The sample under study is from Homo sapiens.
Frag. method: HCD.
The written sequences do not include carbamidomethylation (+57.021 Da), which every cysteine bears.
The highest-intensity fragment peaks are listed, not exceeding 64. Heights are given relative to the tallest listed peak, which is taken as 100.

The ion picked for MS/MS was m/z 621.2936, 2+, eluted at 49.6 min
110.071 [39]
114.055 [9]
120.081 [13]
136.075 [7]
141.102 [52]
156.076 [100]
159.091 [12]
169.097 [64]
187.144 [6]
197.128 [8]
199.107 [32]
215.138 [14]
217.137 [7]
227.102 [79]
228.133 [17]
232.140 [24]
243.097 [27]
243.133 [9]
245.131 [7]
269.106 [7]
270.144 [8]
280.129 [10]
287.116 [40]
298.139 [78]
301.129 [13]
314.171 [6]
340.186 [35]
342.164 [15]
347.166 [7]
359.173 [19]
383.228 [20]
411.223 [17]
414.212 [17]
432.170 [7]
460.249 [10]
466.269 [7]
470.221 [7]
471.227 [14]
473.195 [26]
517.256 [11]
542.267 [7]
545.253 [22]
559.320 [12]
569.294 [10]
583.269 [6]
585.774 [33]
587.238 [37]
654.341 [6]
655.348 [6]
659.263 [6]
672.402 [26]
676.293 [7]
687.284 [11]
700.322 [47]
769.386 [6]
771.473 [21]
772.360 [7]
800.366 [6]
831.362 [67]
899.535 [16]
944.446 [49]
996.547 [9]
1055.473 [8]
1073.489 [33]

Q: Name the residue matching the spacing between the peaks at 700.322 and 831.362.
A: The peaks are 131.040 apart, matching methionine (M) with residue mass 131.040.

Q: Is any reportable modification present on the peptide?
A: Nope.

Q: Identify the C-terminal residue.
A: H (histidine).

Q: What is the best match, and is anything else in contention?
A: APEIMLNWMH [0.99]

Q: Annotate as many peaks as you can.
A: y1 156.076 | internal-PE 227.102 | b3 298.139 | y6 831.362 | b2 169.097 | a2 141.102 | y7 944.446 | y5 700.322 | y2 287.116 | Imm-H 110.071 | y4 587.238 | internal-PEI 340.186 | y8 1073.489 | y9^2 585.774 | internal-PE-CO 199.107 | y3 473.195 | internal-MLNW 545.253 | a4 383.228 | internal-MLN 359.173 | b4 411.223 | internal-LN 228.133 | internal-LNW 414.212 | internal-PEIM 471.227 | internal-EI-CO 215.138 | internal-NW 301.129 | Imm-W 159.091 | b3-H2O 280.129 | internal-EI 243.133 | y8-H2O 1055.473 | a3 270.144 | y2-H2O 269.106 | internal-IM-CO 217.137 | internal-IM 245.131 | b5 542.267 | internal-NWM 432.170 | b7 769.386 | b6 655.348

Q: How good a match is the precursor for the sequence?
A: Since the calculated m/z is 621.2939, the error works out to -0.5 ppm.